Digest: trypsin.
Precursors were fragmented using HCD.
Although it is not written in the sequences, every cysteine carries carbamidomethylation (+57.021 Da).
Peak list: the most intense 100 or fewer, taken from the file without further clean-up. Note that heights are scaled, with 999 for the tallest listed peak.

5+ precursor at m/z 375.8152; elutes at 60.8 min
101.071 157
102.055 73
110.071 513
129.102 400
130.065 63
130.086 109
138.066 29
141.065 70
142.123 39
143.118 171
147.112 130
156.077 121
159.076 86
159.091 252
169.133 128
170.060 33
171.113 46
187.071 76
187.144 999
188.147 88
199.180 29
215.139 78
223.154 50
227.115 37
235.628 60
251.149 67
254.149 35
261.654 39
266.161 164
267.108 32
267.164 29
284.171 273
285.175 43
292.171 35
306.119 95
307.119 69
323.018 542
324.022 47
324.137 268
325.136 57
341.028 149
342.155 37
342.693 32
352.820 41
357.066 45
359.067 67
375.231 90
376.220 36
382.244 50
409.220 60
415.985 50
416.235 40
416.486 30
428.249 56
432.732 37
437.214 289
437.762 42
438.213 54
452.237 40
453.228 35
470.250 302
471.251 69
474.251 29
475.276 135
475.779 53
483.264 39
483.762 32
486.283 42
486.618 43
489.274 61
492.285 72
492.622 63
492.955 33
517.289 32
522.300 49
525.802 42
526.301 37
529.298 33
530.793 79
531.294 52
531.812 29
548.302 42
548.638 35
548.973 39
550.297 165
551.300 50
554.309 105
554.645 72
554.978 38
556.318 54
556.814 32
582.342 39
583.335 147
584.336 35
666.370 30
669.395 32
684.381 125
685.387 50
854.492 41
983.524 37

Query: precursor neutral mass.
Taking the proton mass 1.00728 off the m/z and then multiplying by 5 gives 1874.040 Da.

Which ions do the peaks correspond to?
102.055 Imm-E, 110.071 Imm-H, 129.102 y1-H2O+, 130.086 y1-NH3+, 143.118 int(LG-CO), 147.112 y1+, 159.076 int(GE-CO), 159.091 Imm-W, 171.113 int(LG), 187.071 int(GE), 187.144 a2+, 188.147 a2+ M+1, 215.139 b2+, 223.154 int(HI-CO), 227.115 y3-NH3++, 235.628 y3++, 251.149 int(HI), 254.149 b3-H2O+, 266.161 y2-H2O+, 267.108 int(EH), 267.164 y2-H2O+ M+1, 284.171 y2+, 285.175 y2+ M+1, 292.171 y4++, 342.693 y5++, 428.249 int(IKEG), 437.214 int(LGEH), 437.762 b8-H2O++, 438.213 int(LGEH) M+1, 452.237 y3-H2O+, 453.228 y3-NH3+, 470.250 y3+, 471.251 y3+ M+1, 483.264 y8-H2O++, 483.762 y8-H2O++ M+1, 492.285 y12+++, 492.622 y12+++ M+1, 492.955 y12+++ M+2, 530.793 b10-H2O++, 531.294 b10-H2O++ M+1, 554.309 y14+++, 554.645 y14+++ M+1, 554.978 y14+++ M+2, 556.318 y9++, 583.335 y4+, 584.336 y4+ M+1, 666.370 y5-H2O+, 669.395 y11++, 684.381 y5+, 685.387 y5+ M+1, 854.492 y7+, 983.524 y8+

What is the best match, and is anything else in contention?
TLGEHIIKEGLTLWHK
Conf.: 99%

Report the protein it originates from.
A-kinase anchor protein 3 (AKAP3, O75969), residues 448 to 463.

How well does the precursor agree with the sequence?
Error in ppm: -1.0 (calculated m/z 375.8156).